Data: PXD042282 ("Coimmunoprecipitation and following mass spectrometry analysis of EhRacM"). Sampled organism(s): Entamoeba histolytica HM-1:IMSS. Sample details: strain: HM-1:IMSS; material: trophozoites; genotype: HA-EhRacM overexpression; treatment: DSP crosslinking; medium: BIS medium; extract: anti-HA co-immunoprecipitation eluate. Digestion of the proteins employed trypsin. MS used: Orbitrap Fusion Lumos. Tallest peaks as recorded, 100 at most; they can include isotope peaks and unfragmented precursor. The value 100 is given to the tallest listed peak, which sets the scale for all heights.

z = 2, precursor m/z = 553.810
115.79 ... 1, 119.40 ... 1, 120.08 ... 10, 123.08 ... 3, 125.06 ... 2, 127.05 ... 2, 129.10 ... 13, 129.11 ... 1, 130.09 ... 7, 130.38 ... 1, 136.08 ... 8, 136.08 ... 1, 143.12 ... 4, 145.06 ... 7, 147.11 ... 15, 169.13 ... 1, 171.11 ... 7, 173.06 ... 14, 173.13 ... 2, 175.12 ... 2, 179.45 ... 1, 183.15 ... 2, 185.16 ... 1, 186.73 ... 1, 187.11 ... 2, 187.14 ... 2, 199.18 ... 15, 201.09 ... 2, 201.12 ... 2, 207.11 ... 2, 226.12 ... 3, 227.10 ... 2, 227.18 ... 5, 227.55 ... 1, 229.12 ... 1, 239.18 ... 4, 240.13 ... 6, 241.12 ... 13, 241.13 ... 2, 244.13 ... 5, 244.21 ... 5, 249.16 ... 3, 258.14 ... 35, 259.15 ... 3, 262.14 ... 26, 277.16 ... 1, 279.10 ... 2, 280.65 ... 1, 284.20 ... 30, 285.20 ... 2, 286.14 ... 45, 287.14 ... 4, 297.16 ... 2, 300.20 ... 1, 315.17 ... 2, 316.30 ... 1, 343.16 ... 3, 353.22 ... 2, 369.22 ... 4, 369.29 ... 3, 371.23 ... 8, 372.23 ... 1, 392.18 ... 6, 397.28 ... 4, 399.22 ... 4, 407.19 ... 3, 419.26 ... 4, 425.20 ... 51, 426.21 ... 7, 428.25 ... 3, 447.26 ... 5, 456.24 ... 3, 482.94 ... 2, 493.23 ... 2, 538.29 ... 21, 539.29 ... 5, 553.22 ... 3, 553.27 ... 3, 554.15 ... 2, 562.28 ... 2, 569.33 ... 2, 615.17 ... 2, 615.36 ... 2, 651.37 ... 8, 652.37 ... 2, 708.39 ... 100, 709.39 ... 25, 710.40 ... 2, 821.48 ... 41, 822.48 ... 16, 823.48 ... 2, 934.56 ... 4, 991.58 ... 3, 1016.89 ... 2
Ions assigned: y1-H2O 129.10, y1-NH3 130.09, imm(Y) 136.08, internal-GL-CO 143.12, a2 145.06, y1 147.11, internal-GL 171.11, b2 173.06, internal-LI-CO 199.18, internal-LI 227.18, y2-H2O 244.13, internal-IY-CO 249.16, a3 258.14, a3 isotope 259.15, y2 262.14, internal-IY 277.16, internal-YD 279.10, internal-GLI 284.20, internal-GLI isotope 285.20, b3 286.14, b3 isotope 287.14, a4 371.23, a4 isotope 372.23, internal-IYD 392.18, internal-LIGL 397.28, b4 399.22, y3-H2O 407.19, y3 425.20, y3 isotope 426.21, a5 428.25, internal-GLIY 447.26, b5 456.24, y4 538.29, y4 isotope 539.29, b6 569.33, y5 651.37, y5 isotope 652.37, y6 708.39, y6 isotope 709.39, y6 2nd isotope 710.40, y7 821.48, y7 isotope 822.48, y7 2nd isotope 823.48, y8 934.56, y9 991.58
Best hit: N(+0.98)GLIGLIYDK
Probability correct: 99%
PTMs: deamidation on N1
Elemental formula: C51H83N11O16
Intensity explained: 83%
Bond coverage: 9 of 9
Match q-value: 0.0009
From protein: ATP-binding cassette, putative (EHI_095820, C4M3D9)
Position in protein: 187-196
Residues whose order the peaks leave open: none